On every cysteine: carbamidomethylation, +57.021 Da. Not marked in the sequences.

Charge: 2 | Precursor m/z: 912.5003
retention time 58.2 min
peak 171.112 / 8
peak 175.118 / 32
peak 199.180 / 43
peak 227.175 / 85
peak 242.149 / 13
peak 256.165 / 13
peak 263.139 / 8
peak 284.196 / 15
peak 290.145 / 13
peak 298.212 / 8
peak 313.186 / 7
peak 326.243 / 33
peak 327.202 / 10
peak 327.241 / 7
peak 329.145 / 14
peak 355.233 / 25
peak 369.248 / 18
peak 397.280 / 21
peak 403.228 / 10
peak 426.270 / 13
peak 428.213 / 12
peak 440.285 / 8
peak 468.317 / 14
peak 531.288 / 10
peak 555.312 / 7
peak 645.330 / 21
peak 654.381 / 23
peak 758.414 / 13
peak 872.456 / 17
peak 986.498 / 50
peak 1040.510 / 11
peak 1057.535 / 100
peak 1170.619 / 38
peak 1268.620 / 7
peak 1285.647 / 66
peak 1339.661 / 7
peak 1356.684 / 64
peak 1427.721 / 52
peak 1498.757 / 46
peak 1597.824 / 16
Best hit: ILVAAADIANNLNQLDR - very strong
PTMs: none | Chemical formula: C78H134N24O26 | Mass error: -2.2 ppm | Measured neutral mass: 1822.986 Da | Cleavage: one end was not made by the enzyme | Residues whose order the peaks leave open: none
Peaks accounted for:
VA internal: 171.112
y(1): 175.118
a(2): 199.180
b(2): 227.175
QL internal: 242.149
LVA internal: 284.196
y(2): 290.145
VAAA internal: 313.186
b(3): 326.243
AAAD internal: 329.145
LVAA internal: 355.233
b(4): 397.280
y(3): 403.228
b(5): 468.317
y(4): 531.288
y(5): 645.330
b(7): 654.381
y(6): 758.414
y(7): 872.456
y(8): 986.498
y(9)-NH3: 1040.510
y(9): 1057.535
y(10): 1170.619
y(11)-NH3: 1268.620
y(11): 1285.647
y(12)-NH3: 1339.661
y(12): 1356.684
y(13): 1427.721
y(14): 1498.757
y(15): 1597.824

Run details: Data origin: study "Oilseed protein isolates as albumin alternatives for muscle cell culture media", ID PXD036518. Alkaline extraction (pH 12.5), acid precipitation (pH 4.5), resolubilization at pH 7.2, 3 kDa ultrafiltration; DTT/IAA, S-trap trypsin digestion; nanoLC C18 100-min gradient, Orbitrap Exploris 480 DDA. Digestion was done with trypsin. Acquisition: HCD on Orbitrap Exploris 480.